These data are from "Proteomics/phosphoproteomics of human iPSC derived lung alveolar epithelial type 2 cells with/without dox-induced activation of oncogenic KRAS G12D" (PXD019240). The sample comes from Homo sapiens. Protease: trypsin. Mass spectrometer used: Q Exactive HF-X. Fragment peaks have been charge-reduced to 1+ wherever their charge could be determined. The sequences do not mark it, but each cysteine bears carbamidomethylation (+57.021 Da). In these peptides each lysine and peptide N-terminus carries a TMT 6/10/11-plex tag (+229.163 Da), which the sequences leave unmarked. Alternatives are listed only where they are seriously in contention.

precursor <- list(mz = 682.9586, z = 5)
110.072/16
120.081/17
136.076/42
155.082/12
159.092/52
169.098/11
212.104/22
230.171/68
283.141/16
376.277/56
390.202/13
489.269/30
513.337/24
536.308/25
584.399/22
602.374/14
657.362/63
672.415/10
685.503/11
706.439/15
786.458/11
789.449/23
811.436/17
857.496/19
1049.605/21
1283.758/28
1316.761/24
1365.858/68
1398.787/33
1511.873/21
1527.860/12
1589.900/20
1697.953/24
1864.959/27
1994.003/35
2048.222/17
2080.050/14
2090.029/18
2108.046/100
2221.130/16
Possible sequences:
#1 CVPAPGAGASGGTSPSATQPNPAVFIFEHK	90%
Modifications: only the fixed ones
Chemical formula: C146[13C]8H238N38[15N]2O45S
Bonds covered: 10 of 29
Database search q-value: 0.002
Species: Homo sapiens
Residues whose order the peaks leave open: P3-A4, P5-G6, A7-Q19, P20-N21, P22-V24, F25-I26, F27-E28
Ion assignments: 110.072 -> immonium H, 120.081 -> immonium F, 230.171 -> intact tag, 283.141 -> internal NPA, 376.277 -> y1, 390.202 -> b1, 489.269 -> b2, 513.337 -> y2, 657.362 -> b4, 789.449 -> y4, 811.436 -> b6, 1049.605 -> y6, 1316.761 -> y9, 1527.860 -> y11